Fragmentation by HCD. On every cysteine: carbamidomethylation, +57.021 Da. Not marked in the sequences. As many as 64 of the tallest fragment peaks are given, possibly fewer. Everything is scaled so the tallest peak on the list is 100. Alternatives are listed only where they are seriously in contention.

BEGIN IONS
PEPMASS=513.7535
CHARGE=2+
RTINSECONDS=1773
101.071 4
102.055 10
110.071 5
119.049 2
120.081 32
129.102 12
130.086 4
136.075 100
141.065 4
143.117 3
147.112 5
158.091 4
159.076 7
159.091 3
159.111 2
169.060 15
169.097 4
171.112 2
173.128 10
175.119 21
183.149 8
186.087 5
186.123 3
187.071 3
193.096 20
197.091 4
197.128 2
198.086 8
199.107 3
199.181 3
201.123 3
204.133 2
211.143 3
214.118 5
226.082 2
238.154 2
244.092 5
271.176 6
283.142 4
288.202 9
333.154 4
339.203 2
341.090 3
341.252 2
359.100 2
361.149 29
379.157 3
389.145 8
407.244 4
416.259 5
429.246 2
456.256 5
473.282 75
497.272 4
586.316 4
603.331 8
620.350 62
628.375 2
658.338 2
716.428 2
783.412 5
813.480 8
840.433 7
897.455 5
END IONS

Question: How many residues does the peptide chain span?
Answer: The peptide is 9 residues long.

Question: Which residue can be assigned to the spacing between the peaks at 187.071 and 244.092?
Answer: The observed gap, 57.021, agrees with the residue mass of glycine (G), 57.021.

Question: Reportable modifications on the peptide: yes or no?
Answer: No modifications to list.

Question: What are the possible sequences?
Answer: EGGYFGQIR (0.99)

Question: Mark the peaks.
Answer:
101.071 → imm Q
102.055 → a1
120.081 → imm F
136.075 → imm Y
158.091 → y1-NH3
159.076 → a2
169.060 → b2-H2O
175.119 → y1
186.087 → internal GQ
187.071 → b2
226.082 → b3-H2O
244.092 → b3
271.176 → y2-NH3
288.202 → y2
333.154 → internal FGQ
389.145 → b4-H2O
416.259 → y3
456.256 → y4-NH3
473.282 → y4
620.350 → y5
783.412 → y6
840.433 → y7
897.455 → y8

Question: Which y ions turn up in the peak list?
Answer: y1, y2, y3, y4, y5, y6, y7 and y8.

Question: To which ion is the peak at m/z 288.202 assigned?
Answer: mz=288.202; ion=y2; description=the last 2 residues (IR), charge 1+

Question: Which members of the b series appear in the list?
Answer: b2 and b3.